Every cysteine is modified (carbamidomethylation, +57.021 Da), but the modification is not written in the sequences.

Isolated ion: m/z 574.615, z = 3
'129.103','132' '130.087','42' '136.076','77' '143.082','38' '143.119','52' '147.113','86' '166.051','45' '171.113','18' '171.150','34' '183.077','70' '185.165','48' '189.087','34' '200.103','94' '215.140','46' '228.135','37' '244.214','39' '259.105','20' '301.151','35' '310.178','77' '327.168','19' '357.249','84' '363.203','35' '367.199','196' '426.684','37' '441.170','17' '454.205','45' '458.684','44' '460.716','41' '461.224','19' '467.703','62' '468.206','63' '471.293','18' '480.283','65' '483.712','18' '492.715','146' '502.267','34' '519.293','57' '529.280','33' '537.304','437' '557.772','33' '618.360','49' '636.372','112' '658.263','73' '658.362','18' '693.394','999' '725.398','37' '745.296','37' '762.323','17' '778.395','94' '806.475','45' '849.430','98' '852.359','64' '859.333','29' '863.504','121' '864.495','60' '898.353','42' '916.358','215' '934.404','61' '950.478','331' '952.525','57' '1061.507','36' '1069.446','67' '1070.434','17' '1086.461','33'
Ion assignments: 147.11 [y1 +K], 310.18 [y2 +Y], 367.20 [y3 +G], 480.28 [y4 +I], 537.30 [y5 +G], 636.37 [y6 +V], 693.39 [y7 +G], 806.48 [y8 +L], 863.50 [y9 +G], 189.09 [b2 +ST], 454.21 [b4 +QH], 658.26 [b6 +GM(+15.99)], 745.30 [b7 +S], 859.33 [b8 +N], 916.36 [b9 +G], 458.68 [b9^2], 1086.46 [b11 +LG], 129.10 [y1-H2O], 130.09 [y1-NH3], 852.36 [b9-CH4SO], 898.35 [b9-H2O], 1069.45 [b11-NH3], 143.12 [internal-GL-CO], 171.11 [internal-GL], 228.14 [internal-GLG], 259.11 [internal-SNG], 136.08 [immonium Y]
Suggested sequence: STQHGM(+15.99)SNGLGVGIGYK
How sure: 0.50
Close rivals: STQHGM(+15.99)SNGLGVGLGYK (confidence 0.50)
Measured neutral mass: 1720.823 Da
Further peaks fit a co-eluting peptide: AQTACFNPIK/2 at m/z 575.29, with 200.10 [b2], 301.15 [b3], 357.25 [y3], 471.29 [y4], 618.36 [y5], 778.40 [y6], 849.43 [y7], 950.48 [y8]

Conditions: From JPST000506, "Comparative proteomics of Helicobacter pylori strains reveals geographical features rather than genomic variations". Experimental condition: organism: Helicobacter pylori. Enzyme used for proteolysis: trypsin.